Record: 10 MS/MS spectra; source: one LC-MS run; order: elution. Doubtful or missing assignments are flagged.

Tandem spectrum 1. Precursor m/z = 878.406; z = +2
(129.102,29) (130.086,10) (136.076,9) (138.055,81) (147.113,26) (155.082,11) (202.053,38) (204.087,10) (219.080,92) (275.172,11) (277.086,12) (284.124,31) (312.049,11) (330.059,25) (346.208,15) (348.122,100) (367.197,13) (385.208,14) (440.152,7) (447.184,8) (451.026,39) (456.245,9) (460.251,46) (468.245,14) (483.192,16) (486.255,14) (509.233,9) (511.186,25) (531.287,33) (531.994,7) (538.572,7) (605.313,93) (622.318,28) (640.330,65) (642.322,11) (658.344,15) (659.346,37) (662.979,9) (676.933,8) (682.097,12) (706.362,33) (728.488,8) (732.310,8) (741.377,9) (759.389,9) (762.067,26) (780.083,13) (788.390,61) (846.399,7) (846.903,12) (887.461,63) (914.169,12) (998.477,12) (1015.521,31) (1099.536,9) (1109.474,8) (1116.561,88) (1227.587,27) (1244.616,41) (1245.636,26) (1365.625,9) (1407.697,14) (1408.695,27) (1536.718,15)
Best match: AM(+15.99)EYQTQVEQANAQK as its M+1 isotope
Confidence in the match: secure
Modifications: oxidation on M2 | Theoretical neutral mass: 1753.7941 Da | Matched intensity: 56% | Backbone bonds with an ion: 13 of 14 | Precursor neutral mass: 1754.797 Da (M+1 peak)
Ion assignments: 129.102 y1-H2O; 130.086 y1-NH3; 136.076 imm. Y; 147.113 y1; 155.082 b2-CH4SO; 219.080 b2; 275.172 y2; 277.086 int. M(+15.99)E; 284.124 b3-CH4SO; 346.208 y3; 348.122 b3; 447.184 b4-CH4SO; 460.251 y4; 483.192 a4; 511.186 b4; 531.287 y5; 642.322 y6-NH3; 659.346 y6; 788.390 y7; 887.461 y8; 998.477 y9-NH3; 1015.521 y9; 1099.536 y10-NH3; 1116.561 y10; 1227.587 y11-NH3; 1244.616 y11; 1407.697 y12; 1408.695 y12+i; 1536.718 y13

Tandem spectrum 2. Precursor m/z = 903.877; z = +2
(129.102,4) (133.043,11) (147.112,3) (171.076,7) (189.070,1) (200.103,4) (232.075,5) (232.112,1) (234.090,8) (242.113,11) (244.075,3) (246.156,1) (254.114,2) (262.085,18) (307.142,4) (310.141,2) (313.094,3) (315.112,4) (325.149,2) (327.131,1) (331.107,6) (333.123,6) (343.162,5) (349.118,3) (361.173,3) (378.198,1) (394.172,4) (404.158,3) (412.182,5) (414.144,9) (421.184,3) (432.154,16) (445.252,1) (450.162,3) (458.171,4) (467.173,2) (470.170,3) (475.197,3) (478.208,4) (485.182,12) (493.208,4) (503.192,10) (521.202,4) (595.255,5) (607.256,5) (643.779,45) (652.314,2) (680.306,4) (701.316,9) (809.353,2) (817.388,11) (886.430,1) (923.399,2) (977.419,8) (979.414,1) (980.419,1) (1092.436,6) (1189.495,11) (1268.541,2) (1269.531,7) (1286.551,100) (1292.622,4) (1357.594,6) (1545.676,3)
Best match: C(+57.02)TSTAPPDC(+57.02)PIE(+57.02)NC(+57.02)K
Confidence in the match: favoured
Precursor neutral mass: 1805.739 Da
Ion assignments: 129.102 y1-H2O; 133.043 a1; 147.112 y1; 234.090 a2; 244.075 b2-H2O; 262.085 b2; 307.142 y2; 310.141 int. PPD; 331.107 b3-H2O; 349.118 b3; 361.173 int. TSTA; 404.158 y3-NH3; 421.184 y3; 432.154 b4-H2O; 450.162 b4; 470.170 int. PPDC(+57.02); 493.208 a5; 503.192 b5-H2O; 521.202 b5; 595.255 y9(2+); 607.256 y4; 643.779 y10(2+); 680.306 int. PPDC(+57.02)PI; 817.388 y6; 977.419 y7; 1092.436 y8; 1189.495 y9; 1268.541 y10-H2O; 1269.531 y10-NH3; 1286.551 y10; 1357.594 y11; 1545.676 y13

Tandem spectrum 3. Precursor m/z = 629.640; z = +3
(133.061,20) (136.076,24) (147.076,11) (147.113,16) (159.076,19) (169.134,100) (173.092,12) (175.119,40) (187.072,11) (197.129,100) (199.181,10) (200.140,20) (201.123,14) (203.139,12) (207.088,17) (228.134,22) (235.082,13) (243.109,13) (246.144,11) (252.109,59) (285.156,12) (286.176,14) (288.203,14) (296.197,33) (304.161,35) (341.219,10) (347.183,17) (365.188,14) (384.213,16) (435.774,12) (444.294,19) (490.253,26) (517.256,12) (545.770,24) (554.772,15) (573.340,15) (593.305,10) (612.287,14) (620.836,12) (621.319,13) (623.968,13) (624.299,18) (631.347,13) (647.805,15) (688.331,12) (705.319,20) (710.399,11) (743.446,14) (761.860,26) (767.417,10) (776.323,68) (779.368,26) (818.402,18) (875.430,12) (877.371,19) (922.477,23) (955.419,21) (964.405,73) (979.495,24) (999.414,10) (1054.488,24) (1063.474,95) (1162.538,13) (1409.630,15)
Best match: HNLIDADEPDH(+57.02)EAVVR
Confidence in the match: uncertain
Runners-up: HNLLDADEPDH(+57.02)EAVVR, outside chance
Precursor neutral mass: 1885.898 Da
Ion assignments, assuming the first: 175.119 y1; 235.082 b2-NH3; 252.109 b2; 341.219 int. NLI; 347.183 b3-H2O; 384.213 y6(2+); 444.294 y4; 490.253 y8(2+); 545.770 y9-H2O(2+); 554.772 y9(2+); 573.340 y5; 593.305 b5; 612.287 y10(2+); 623.968 precursor-NH3(3+); 624.299 precursor-NH3(3+)+i; 647.805 y11(2+); 705.319 y12(2+); 761.860 y13(2+); 767.417 y6; 779.368 b7; 818.402 y14(2+); 875.430 y15(2+); 979.495 y8; 1409.630 y12

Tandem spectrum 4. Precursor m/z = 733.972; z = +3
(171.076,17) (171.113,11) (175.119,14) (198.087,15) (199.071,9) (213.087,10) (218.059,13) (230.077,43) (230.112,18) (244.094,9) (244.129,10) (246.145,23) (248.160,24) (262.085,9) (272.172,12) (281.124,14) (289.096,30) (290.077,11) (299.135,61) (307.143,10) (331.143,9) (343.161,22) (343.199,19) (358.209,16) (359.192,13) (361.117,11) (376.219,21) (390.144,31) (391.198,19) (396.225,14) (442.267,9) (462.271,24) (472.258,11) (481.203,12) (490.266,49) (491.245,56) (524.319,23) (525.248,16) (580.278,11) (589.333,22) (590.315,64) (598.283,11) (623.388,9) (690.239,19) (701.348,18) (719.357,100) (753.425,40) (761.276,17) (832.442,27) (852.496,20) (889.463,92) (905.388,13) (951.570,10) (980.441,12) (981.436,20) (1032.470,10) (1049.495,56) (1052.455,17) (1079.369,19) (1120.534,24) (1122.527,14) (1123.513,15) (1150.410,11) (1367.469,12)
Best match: AGC(+57.02)TPDSTC(+57.02)EAC(+57.02)GLEVDQTK as its M+1 isotope
Confidence in the match: secure
Modifications: carbamidomethylation on C3, carbamidomethylation on C9 and carbamidomethylation on C12 | Theoretical neutral mass: 2197.8926 Da | Matched intensity: 55% | Backbone bonds with an ion: 11 of 19 | Precursor neutral mass: 2198.894 Da (M+1 peak)
Ion assignments: 171.113 int. GL; 213.087 int. PD; 218.059 int. GC(+57.02); 230.112 int. QT; 244.094 int. DQ; 248.160 y2; 262.085 int. C(+57.02)T; 289.096 b3; 331.143 int. C(+57.02)GL; 343.161 int. VDQ; 358.209 y3-H2O; 359.192 y3-NH3; 361.117 int. C(+57.02)EA; 376.219 y3; 390.144 b4; 491.245 y4; 525.248 y9(2+); 590.315 y5; 690.239 int. PDSTC(+57.02)E; 701.348 y6-H2O; 719.357 y6; 832.442 y7; 889.463 y8; 905.388 y16(2+); 1032.470 y9-NH3; 1049.495 y9; 1079.369 b10; 1120.534 y10; 1150.410 b11; 1367.469 b13

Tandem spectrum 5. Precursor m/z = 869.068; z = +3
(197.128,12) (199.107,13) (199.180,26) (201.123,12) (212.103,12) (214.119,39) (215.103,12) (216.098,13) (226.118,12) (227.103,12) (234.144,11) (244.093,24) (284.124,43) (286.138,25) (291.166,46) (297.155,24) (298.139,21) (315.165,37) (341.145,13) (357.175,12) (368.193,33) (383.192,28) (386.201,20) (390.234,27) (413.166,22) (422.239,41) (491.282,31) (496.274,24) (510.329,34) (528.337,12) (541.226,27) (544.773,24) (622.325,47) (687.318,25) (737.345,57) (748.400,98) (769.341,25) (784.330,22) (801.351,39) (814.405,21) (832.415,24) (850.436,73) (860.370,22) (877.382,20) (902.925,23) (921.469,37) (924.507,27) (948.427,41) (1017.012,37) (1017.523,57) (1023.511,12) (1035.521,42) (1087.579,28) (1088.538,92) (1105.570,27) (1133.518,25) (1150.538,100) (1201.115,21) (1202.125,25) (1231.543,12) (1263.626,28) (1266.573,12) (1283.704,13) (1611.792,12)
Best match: VNTAWDNPEADQIDNALDMTVGSK as its M+1 isotope
Confidence in the match: secure
Modifications: none | Theoretical neutral mass: 2603.1810 Da | Matched intensity: 50% | Backbone bonds with an ion: 15 of 23 | Precursor neutral mass: 2604.182 Da (M+1 peak)
Ion assignments: 199.107 int. PE-CO; 201.123 int. TV; 212.103 int. NP; 214.119 b2; 216.098 int. NT; 227.103 int. PE; 234.144 y2; 244.093 int. DQ; 291.166 y3; 297.155 b3-H2O; 298.139 b3-NH3; 315.165 b3; 341.145 int. NPE; 357.175 int. DQI; 368.193 b4-H2O; 386.201 b4; 390.234 y4; 413.166 int. PEAD; 491.282 y5; 541.226 int. PEADQ; 622.325 y6; 737.345 y7; 784.330 b7-NH3; 801.351 b7; 832.415 y8-H2O; 850.436 y8; 921.469 y9; 1035.521 y10; 1133.518 y11-NH3; 1150.538 y11; 1263.626 y12

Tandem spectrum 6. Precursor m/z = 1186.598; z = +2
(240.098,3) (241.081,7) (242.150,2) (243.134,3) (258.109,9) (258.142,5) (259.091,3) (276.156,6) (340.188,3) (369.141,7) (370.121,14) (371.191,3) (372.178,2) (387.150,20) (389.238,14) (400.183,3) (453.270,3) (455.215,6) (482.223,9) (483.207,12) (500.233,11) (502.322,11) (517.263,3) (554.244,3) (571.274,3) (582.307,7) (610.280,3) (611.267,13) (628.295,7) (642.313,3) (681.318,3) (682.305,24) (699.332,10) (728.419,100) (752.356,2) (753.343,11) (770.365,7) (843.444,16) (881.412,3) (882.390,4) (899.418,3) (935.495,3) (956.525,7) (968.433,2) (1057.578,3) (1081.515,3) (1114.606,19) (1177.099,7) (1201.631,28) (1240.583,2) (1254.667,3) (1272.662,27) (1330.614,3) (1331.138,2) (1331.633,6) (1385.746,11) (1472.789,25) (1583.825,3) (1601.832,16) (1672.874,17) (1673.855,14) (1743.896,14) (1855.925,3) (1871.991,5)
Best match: QEELQAAESLASGTLDPELLEK as its M+1 isotope
Confidence in the match: secure
Modifications: none | Theoretical neutral mass: 2370.1802 Da | Matched intensity: 92% | Backbone bonds with an ion: 18 of 21 | Precursor neutral mass: 2371.181 Da (M+1 peak)
Ion assignments: 240.098 b2-H2O; 241.081 b2-NH3; 242.150 int. LQ; 243.134 int. EL; 258.109 b2; 258.142 y2-H2O; 259.091 int. EE; 276.156 y2; 340.188 int. PEL; 369.141 b3-H2O; 370.121 b3-NH3; 371.191 int. ELQ; 372.178 int. EEL; 387.150 b3; 389.238 y3; 400.183 int. QAAE; 453.270 int. PELL; 455.215 int. LDPE; 482.223 b4-H2O; 483.207 b4-NH3; 500.233 b4; 502.322 y4; 610.280 b5-H2O; 611.267 b5-NH3; 628.295 b5; 681.318 b6-H2O; 682.305 b6-NH3; 699.332 b6; 728.419 y6; 752.356 b7-H2O; 753.343 b7-NH3; 770.365 b7; 843.444 y7; 881.412 b8-H2O; 882.390 b8-NH3; 899.418 b8; 956.525 y8; 968.433 b9-H2O; 1057.578 y9; 1081.515 b10-H2O; 1114.606 y10; 1177.099 precursor-H2O(2+); 1201.631 y11; 1240.583 b12-NH3; 1254.667 y12-H2O; 1272.662 y12; 1385.746 y13; 1472.789 y14; 1583.825 y15-H2O; 1601.832 y15; 1672.874 y16; 1743.896 y17; 1871.991 y18

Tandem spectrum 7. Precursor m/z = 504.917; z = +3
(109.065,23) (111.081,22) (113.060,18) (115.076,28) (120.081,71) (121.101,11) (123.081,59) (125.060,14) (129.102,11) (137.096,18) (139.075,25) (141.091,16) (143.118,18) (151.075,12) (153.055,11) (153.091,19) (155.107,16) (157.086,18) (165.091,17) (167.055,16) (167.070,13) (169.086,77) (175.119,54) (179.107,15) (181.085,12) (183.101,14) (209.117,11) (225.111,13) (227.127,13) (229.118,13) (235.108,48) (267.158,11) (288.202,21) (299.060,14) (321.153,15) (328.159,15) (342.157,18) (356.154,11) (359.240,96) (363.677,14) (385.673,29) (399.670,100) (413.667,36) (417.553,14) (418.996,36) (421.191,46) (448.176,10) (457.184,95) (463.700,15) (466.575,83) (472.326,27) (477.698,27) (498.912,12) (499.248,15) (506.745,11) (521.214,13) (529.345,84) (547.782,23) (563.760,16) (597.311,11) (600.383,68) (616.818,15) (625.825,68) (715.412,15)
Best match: DFGVLVEDAGIALR and a calcium ion in place of two protons (+37.947 Da), position not fixed by the fragments
Confidence in the match: probable
Precursor neutral mass: 1511.729 Da
Ion assignments: 120.081 imm. F; 175.119 y1; 235.108 a2; 288.202 y2; 359.240 y3; 417.553 y12(3+); 466.575 y13(3+); 472.326 y4; 498.912 precursor-H2O(3+); 499.248 precursor-NH3(3+); 529.345 y5; 547.782 y10(2+); 597.311 y11(2+); 600.383 y6; 616.818 y12-H2O(2+); 625.825 y12(2+); 715.412 y7

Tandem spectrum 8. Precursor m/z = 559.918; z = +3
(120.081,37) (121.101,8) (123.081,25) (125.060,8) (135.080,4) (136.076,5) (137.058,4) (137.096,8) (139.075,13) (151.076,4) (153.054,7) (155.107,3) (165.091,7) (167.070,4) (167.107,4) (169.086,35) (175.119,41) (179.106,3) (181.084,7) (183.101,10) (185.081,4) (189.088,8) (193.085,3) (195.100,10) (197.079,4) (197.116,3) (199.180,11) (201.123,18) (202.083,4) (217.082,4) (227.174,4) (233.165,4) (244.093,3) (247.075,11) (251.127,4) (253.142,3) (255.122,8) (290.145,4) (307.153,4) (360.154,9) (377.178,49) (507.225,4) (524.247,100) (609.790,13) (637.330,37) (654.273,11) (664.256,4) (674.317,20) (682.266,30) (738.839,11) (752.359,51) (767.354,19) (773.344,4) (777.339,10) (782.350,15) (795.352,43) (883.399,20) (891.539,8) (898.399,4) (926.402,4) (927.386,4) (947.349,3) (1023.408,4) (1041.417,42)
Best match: GGSEESLLMDLFSDR, carrying a sodium ion in place of a proton (+21.982 Da) at an undetermined site
Confidence in the match: probable
Precursor neutral mass: 1676.732 Da
Ion assignments: 120.081 imm. F; 175.119 y1; 189.088 int. SE-CO; 199.180 int. LL-CO; 201.123 int. SL; 202.083 b3; 217.082 int. SE; 227.174 int. LL; 247.075 int. MD; 290.145 y2; 360.154 y3-NH3; 377.178 y3; 507.225 y4-NH3; 524.247 y4; 637.330 y5; 654.273 a7; 664.256 b7-H2O; 674.317 y11(2+); 682.266 b7; 738.839 y12(2+); 752.359 y6; 767.354 a8; 773.344 y13-H2O(2+); 777.339 b8-H2O; 782.350 y13(2+); 795.352 b8; 883.399 y7; 898.399 a9; 926.402 b9; 1023.408 b10-H2O; 1041.417 b10

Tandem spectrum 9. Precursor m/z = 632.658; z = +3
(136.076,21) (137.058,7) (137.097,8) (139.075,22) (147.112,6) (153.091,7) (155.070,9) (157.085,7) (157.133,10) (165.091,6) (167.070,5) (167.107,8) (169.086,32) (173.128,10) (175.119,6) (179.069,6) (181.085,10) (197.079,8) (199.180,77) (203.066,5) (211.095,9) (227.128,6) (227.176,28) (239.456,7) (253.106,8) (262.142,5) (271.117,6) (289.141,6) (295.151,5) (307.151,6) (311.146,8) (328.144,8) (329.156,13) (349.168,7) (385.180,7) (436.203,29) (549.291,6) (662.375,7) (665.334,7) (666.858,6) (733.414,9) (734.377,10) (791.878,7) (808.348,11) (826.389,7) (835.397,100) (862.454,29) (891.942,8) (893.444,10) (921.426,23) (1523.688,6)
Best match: LLSDNENLLEALLSSDK, carrying a sodium ion in place of a proton (+21.982 Da) at an undetermined site
Confidence in the match: probable
Precursor neutral mass: 1894.952 Da
Ion assignments: 147.112 y1; 199.180 a2; 203.066 int. SD; 227.176 b2; 262.142 y2; 349.168 y3; 436.203 y4; 549.291 y5; 662.375 y6; 733.414 y7; 734.377 y13(2+); 791.878 y14(2+); 808.348 b7; 826.389 y15-H2O(2+); 835.397 y15(2+); 862.454 y8; 891.942 y16(2+); 921.426 b8

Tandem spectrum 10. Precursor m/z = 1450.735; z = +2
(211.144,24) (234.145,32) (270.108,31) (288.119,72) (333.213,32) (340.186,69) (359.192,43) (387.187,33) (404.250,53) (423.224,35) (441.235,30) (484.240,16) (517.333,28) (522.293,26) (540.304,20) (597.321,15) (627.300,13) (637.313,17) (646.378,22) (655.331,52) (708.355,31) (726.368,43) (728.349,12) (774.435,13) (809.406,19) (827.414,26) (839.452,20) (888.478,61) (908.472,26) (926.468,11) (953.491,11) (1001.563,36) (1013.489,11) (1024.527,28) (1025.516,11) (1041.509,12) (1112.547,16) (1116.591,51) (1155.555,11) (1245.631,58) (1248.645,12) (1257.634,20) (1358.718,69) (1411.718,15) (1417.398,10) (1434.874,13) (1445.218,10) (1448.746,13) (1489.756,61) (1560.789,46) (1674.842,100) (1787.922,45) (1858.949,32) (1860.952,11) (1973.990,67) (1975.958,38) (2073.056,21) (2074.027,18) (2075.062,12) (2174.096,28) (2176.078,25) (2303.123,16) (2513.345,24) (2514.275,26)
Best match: ATDVPIETVDALNAMLEDINQELAVSK as its M+1 isotope
Confidence in the match: secure
Modifications: none | Theoretical neutral mass: 2898.4532 Da | Matched intensity: 75% | Backbone bonds with an ion: 23 of 26 | Precursor neutral mass: 2899.455 Da (M+1 peak)
Ion assignments: 211.144 int. PI; 234.145 y2; 270.108 b3-H2O; 288.119 b3; 333.213 y3; 340.186 int. PIE; 359.192 a4; 387.187 b4; 404.250 y4; 441.235 int. PIET; 484.240 b5; 517.333 y5; 540.304 int. PIETV; 597.321 b6; 646.378 y6; 655.331 int. PIETVD; 708.355 b7-H2O; 726.368 b7; 774.435 y7; 809.406 b8-H2O; 827.414 b8; 888.478 y8; 908.472 b9-H2O; 1001.563 y9; 1041.509 b10; 1112.547 b11; 1116.591 y10; 1245.631 y11; 1358.718 y12; 1489.756 y13; 1560.789 y14; 1674.842 y15; 1787.922 y16; 1858.949 y17; 1973.990 y18; 2073.056 y19; 2174.096 y20

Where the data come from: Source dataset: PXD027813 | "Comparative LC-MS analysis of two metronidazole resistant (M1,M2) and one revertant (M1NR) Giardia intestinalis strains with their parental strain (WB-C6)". The specimen is from Giardia lamblia ATCC 50803. Recorded for this sample: material: trophozoite cells; medium: TYI-S-33; strain: WB-C6; genotype: parental, metronidazole sensitive. Protease for the digest: trypsin. Acquisition: HCD on Q Exactive Plus.